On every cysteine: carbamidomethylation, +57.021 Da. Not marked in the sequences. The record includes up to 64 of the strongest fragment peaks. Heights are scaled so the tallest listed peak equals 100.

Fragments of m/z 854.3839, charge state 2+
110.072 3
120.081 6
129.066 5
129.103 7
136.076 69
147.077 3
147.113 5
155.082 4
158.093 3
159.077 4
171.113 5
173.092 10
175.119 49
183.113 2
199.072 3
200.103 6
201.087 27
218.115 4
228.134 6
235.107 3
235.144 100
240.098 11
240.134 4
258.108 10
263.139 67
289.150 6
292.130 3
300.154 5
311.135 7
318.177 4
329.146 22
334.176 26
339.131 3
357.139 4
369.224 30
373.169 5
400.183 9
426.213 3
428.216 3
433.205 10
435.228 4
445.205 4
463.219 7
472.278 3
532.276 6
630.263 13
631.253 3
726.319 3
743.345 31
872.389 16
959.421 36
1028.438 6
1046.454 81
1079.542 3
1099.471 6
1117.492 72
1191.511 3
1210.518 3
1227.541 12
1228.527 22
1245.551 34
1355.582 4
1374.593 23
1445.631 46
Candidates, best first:
1. YVAEQASSELN[Ammonia-loss]GWDR, 0.70
Observed mass: 1706.753 Da
Fragment ions:
110.072 3 ?
120.081 6 ?
129.066 5 ?
129.103 7 ?
136.076 69 Y immonium
147.077 3 ?
147.113 5 ?
155.082 4 ?
158.093 3 y1-NH3
159.077 4 int(AS)
171.113 5 int(VA)
173.092 10 int(AE-CO)
175.119 49 y1
183.113 2 ?
199.072 3 ?
200.103 6 int(QA)
201.087 27 int(AE)
218.115 4 ?
228.134 6 ?
235.107 3 ?
235.144 100 a2
240.098 11 int(EQ-H2O)
240.134 4 ?
258.108 10 int(EQ)
263.139 67 b2
289.150 6 ?
292.130 3 ?
300.154 5 int(VAE)
311.135 7 int(AEQ-H2O)
318.177 4 ?
329.146 22 int(AEQ)
334.176 26 b3
339.131 3 ?
357.139 4 ?
369.224 30 ?
373.169 5 ?
400.183 9 int(AEQA)
426.213 3 ?
428.216 3 int(VAEQ)
433.205 10 ?
435.228 4 ?
445.205 4 b4-H2O
463.219 7 b4
472.278 3 ?
532.276 6 ?
630.263 13 y5
631.253 3 ?
726.319 3 y6-NH3
743.345 31 y6
872.389 16 y7
959.421 36 y8
1028.438 6 y9-H2O
1046.454 81 y9
1079.542 3 ?
1099.471 6 y10-H2O
1117.492 72 y10
1191.511 3 ?
1210.518 3 ?
1227.541 12 y11-H2O
1228.527 22 y11-NH3
1245.551 34 y11
1355.582 4 ?
1374.593 23 y12
1445.631 46 y13

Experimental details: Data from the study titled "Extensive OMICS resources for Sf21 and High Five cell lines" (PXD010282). Species listed for the study: Spodoptera frugiperda and Trichoplusia ni. Experimental condition: strain: Sf21; material: cells; extract: tryptic peptides, high pH reversed-phase prefractionated; method: MaxQuant Andromeda peak list, HCD FTMS. Proteins were digested with trypsin. These are deconvoluted peaks, so an ion of higher charge, the precursor included, can appear at its 1+ m/z.